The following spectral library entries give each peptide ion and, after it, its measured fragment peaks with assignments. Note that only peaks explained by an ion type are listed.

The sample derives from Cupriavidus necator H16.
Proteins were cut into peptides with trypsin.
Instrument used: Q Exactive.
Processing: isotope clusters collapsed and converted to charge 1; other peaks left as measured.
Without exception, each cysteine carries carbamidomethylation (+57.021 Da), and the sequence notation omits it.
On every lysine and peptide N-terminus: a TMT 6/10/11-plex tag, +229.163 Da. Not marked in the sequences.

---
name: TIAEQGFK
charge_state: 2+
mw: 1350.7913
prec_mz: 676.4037
productMz: [120.082, 230.172, 303.225, 331.220, 376.278, 416.309, 444.304, 515.341, 523.347, 580.368, 691.399, 708.427, 744.447, 772.442, 829.464, 837.470, 908.507, 948.535, 976.531, 1021.589, 1351.804]
i: [6, 57, 6, 17, 21, 3, 9, 7, 3, 9, 3, 7, 2, 5, 5, 5, 9, 2, 3, 6, 100]
label: ["Imm-F", "intact tag", "a1", "b1", "y1", "a2", "b2", "b3", "y2", "y3", "y4-NH3", "y4", "a5", "b5", "b6", "y5", "y6", "a7", "b7", "y7", "prec"]
Match confidence: 99%

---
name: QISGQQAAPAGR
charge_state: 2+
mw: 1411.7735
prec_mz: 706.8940
productMz: [101.072, 112.088, 157.110, 158.094, 175.120, 215.115, 226.121, 230.172, 232.143, 240.136, 273.121, 330.236, 358.231, 383.205, 400.233, 471.271, 471.316, 542.308, 558.349, 615.373, 743.429, 855.448, 871.488, 942.528, 996.532, 1013.561, 1055.564, 1412.790]
i: [3, 6, 1, 2, 12, 2, 2, 21, 3, 1, 1, 8, 19, 7, 7, 2, 7, 3, 5, 2, 4, 4, 7, 3, 1, 7, 11, 100]
label: ["Imm-Q", "Imm-R-NH3", "y1-H2O", "y1-NH3", "y1", "y2-NH3", "int(PAG)", "intact tag", "y2", "int(AAP)", "int(SGQ)", "a1", "b1", "y4-NH3", "y4", "y5", "b2", "y6", "b3", "b4", "b5", "y9", "b6", "b7", "b8-NH3", "b8", "y11", "prec"]
Match confidence: 99%

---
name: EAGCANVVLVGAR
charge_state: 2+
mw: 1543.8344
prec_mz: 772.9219
productMz: [102.056, 112.088, 158.093, 175.120, 230.171, 331.220, 359.215, 430.254, 647.304, 832.385, 931.452, 1030.521, 1115.599, 1143.613, 1186.639, 1544.844]
i: [4, 5, 8, 33, 42, 8, 8, 4, 4, 15, 9, 5, 5, 4, 12, 100]
label: ["Imm-E", "Imm-R-NH3", "y1-NH3", "y1", "intact tag", "a1", "b1", "b2", "b4", "b6", "b7", "b8", "y11", "b9", "y12", "prec"]
Match confidence: 99%

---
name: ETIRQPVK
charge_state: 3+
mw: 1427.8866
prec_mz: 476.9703
productMz: [101.072, 112.088, 230.172, 359.215, 376.278, 460.263, 475.347, 545.352, 572.399, 573.348, 682.449, 683.431, 701.454, 712.422, 729.450, 829.514, 840.481, 857.510, 1025.642, 1053.625, 1070.696, 1428.901]
i: [4, 4, 23, 4, 16, 8, 7, 2, 16, 2, 3, 5, 2, 5, 14, 4, 4, 3, 2, 2, 3, 100]
label: ["Imm-Q", "Imm-R-NH3", "intact tag", "b1", "y1", "b2", "y2", "a3", "y3", "b3", "y4-H2O", "y4-NH3", "a4", "b4-NH3", "b4", "a5", "b5-NH3", "b5", "a7", "b7", "y7", "prec"]
Match confidence: 99%